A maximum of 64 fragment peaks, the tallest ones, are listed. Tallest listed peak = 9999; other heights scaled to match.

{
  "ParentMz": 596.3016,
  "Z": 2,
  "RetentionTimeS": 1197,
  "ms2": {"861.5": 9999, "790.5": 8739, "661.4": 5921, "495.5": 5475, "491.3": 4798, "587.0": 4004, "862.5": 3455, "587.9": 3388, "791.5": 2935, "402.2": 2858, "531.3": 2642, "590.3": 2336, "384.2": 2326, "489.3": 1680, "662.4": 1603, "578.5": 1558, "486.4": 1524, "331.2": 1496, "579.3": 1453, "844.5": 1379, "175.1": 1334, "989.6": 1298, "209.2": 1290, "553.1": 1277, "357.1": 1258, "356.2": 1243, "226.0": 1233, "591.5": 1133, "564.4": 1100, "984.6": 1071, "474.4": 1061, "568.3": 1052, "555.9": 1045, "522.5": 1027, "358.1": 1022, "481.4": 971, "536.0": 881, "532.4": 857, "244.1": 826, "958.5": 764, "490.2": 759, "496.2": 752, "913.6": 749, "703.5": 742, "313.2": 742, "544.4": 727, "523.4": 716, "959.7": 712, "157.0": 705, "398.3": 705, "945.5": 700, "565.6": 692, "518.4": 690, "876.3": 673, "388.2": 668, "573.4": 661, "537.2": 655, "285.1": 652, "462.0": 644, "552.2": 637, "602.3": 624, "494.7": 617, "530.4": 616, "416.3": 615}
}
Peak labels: 388.2 y(4), 489.3 y(5) +T, 590.3 y(6) +T, 661.4 y(7) +A, 790.5 y(8) +E, 861.5 y(9) +A, 989.6 y(10) +K, 495.5 y(10) 2+, 553.1 y(11) 2+ +D, 331.2 b(3) +SDK, 402.2 b(4) +A, 531.3 b(5) +E, 602.3 b(6) +A, 573.4 y(6)-NH3, 844.5 y(9)-NH3, 313.2 b(3)-H2O, 384.2 b(4)-H2O, 175.1 y(1) or a(2), 587.0 parent-H2O 2+, 532.4 b(5) 13C, 591.5 y(6) 13C, 662.4 y(7) 13C, 791.5 y(8) 13C, 862.5 y(9) 13C
Peptide call: SDKAEATTAAAR
Match probability: 99%
Modified residues: none; Elemental formula: C47H82N16O20; Explained intensity: 61%; Cleavages seen: 8 of 11; Measured neutral mass: 1190.589 Da; Residues whose order the peaks leave open: A9-R12

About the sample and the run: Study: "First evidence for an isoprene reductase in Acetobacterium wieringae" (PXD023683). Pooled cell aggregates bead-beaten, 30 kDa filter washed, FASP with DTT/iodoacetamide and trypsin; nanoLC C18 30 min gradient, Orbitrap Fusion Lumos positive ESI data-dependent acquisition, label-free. The protein sample was treated with trypsin for digestion. Precursors were fragmented using HCD; instrument: Orbitrap Fusion Lumos. Fragments were measured at unit resolution, so match them within 0.5 m/z.